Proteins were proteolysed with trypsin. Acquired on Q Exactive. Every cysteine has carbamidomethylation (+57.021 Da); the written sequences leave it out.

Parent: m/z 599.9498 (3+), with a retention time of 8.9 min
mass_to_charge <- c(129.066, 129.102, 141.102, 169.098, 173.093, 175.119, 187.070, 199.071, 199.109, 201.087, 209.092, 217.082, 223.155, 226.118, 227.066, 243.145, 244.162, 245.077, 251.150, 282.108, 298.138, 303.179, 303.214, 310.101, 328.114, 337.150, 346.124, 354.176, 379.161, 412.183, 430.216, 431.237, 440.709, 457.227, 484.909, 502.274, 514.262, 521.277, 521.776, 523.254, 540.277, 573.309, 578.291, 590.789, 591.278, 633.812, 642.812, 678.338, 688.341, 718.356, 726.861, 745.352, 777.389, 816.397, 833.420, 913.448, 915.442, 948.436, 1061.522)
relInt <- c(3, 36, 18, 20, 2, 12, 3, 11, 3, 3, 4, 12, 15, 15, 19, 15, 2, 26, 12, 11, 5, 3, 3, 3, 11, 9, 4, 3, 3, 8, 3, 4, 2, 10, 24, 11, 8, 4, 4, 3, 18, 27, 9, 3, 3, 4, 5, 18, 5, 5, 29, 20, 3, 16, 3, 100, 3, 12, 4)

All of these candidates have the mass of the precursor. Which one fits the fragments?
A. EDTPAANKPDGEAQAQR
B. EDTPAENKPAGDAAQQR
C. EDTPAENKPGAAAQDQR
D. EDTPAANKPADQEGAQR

Final answer: B, EDTPAENKPAGDAAQQR.

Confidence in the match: 0.99
Explained peaks: 129.066: internal AG | 141.102: internal PA-28 | 169.098: internal PA | 173.093: internal AE-28 | 175.119: y1 | 187.070: internal DA | 199.109: internal TP | 201.087: internal AE | 217.082: a2 | 226.118: internal PAG | 227.066: b2-18 | 243.145: internal NK | 245.077: b2 | 298.138: internal PAE | 303.179: y2 | 328.114: b3-18 | 346.124: b3 | 412.183: internal PAEN | 431.237: y3 | 457.227: y9^2 | 484.909: y14^3 | 502.274: y4 | 521.277: y10^2 | 521.776: y10^2 M+1 | 540.277: internal PAENK | 573.309: y5 | 578.291: y11^2 | 633.812: y12-18^2 | 642.812: y12^2 | 678.338: y13^2 | 688.341: y6 | 718.356: y14-17^2 | 726.861: y14^2 | 745.352: y7 | 777.389: y15^2 | 816.397: y8 | 913.448: y9